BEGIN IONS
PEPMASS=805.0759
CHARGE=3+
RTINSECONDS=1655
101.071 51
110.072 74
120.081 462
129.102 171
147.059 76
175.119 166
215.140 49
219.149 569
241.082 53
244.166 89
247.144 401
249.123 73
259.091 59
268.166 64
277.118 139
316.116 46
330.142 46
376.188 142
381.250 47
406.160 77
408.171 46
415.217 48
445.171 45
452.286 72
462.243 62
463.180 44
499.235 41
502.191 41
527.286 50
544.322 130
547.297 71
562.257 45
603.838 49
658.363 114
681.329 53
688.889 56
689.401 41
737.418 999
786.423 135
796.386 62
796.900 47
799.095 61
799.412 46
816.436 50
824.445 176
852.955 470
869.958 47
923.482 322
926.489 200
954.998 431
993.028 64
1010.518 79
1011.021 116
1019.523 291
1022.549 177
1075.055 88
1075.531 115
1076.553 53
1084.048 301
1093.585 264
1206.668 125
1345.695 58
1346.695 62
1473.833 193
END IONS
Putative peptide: VFEEGFGCPGLIAVHQNPSGKAR - 0.85 or VFEEGFGCPGLAIVHQNPSGKAR - 0.05
Two adjacent residues could be the other way round.
Monoisotopic mass: 2412.2008 Da | Precursor error: +2.1 ppm | Share of listed intensity explained: 58% | Bond coverage: 8 of 22 | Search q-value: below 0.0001 | From protein: Ketol-acid reductoisomerase (NADP(+)) (ilvC, B2URB8) | Location: 138-160 | Species: Akkermansia muciniphila | Observed mass: 2412.206 Da
Marked peaks, assuming the first: 219.149 is a2 | 852.955 is y17(2+) | 120.081 is F immonium | 954.998 is y19(2+) | 247.144 is b2 | 1084.048 is y21(2+) | 1019.523 is y20(2+) | 1093.585 is y10 | 926.489 is y18(2+) | 824.445 is y16(2+) | 175.119 is y1 | 376.188 is b3 | 277.118 is internal-FE | 1011.021 is y20-17(2+) | 1075.531 is b21-18(2+) | 1010.518 is y20-18(2+) | 406.160 is internal-FEE | 110.072 is H immonium | 249.123 is internal-FE-28 | 452.286 is internal-PGLIA | 547.297 is y10(2+) | 268.166 is internal-PGL | 259.091 is internal-EE | 241.082 is internal-EE-18 | 1076.553 is y10-17 | 101.071 is Q immonium | 381.250 is internal-PGLI | 799.412 is precursor-17(3+) | 316.116 is internal-EEG | 562.257 is b5

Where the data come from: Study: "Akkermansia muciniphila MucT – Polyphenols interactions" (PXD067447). Sample: Akkermansia muciniphila ATCC BAA-835. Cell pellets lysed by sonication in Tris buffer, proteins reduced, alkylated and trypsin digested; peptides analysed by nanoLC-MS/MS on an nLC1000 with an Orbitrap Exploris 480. Experimental condition: strain: MucT (ATCC BAA-835); material: cells; medium: basal medium; treatment: vehicle control; time: 12 h. The enzyme used for digestion was trypsin. Fragment spectra were generated by HCD and measured on Orbitrap Exploris 480.